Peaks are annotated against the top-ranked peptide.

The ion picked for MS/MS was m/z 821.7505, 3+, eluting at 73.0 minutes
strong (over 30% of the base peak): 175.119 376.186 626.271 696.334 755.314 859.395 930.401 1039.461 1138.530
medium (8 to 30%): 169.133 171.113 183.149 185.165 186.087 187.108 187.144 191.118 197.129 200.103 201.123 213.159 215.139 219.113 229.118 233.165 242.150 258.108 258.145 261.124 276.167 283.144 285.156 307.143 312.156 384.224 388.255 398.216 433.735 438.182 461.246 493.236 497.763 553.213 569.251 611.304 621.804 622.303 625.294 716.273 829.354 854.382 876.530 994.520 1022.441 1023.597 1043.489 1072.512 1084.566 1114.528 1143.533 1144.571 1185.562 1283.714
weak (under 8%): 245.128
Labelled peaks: y1 = 175.119, a2 = 191.118, b2 = 219.113, internal-VGQ = 285.156, internal-PVD = 312.156, internal-LAAQ = 384.224, y4 = 569.251, internal-PVDEGI = 611.304, y5 = 626.271, y6 = 755.314, y7 = 854.382, y9-NH3 = 1022.441, y9 = 1039.461, b11 = 1084.566, y10 = 1138.530
Leading candidate: AFPVDEGILAAQLVGQVEGSFC[+57.0215]R
Certainty: highly likely, 90%
Mods: carbamidomethylation on C22 | Elemental formula: C109H171N29O34S | Precursor error: +1.3 ppm | Backbone bonds with an ion: 9 of 22 | Neutral mass: 2462.230 Da | Residues the ladder does not order: A1-F2, P3-A11, Q12-L13, G15-Q16, S20-C22

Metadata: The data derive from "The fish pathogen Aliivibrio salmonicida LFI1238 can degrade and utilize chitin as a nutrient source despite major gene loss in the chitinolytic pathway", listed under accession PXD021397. Sample species: Aliivibrio salmonicida LFI1238. The protease here was trypsin. Setup: Q Exactive, HCD.